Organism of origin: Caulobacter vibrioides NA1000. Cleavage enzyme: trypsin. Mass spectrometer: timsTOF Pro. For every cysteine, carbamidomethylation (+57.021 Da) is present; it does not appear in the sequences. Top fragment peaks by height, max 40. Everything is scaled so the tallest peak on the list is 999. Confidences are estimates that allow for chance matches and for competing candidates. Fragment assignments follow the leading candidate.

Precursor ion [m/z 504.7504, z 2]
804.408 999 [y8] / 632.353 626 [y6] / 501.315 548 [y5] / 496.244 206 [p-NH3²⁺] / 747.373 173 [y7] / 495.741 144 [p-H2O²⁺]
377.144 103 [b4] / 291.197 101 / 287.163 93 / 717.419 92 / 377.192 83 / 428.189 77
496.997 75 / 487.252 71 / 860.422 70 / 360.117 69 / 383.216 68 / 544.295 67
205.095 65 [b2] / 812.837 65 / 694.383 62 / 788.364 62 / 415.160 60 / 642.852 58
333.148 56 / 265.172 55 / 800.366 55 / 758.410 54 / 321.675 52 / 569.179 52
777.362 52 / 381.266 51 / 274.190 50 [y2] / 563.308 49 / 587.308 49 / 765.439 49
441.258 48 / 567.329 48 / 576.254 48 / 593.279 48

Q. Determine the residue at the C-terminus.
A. Arginine, R.

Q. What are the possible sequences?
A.
#1 GFGDMGLGVR (0.99)

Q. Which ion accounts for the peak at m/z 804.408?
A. The peak at m/z 804.408 is y8: the last 8 residues (GDMGLGVR), charge 1+.

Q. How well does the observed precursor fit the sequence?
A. The calculated m/z comes out at 504.7502, for an error of +0.4 ppm.

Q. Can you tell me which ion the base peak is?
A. Identity of m/z 804.408: y8 - the last 8 residues (GDMGLGVR), charge 1+.

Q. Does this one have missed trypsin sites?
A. None were missed.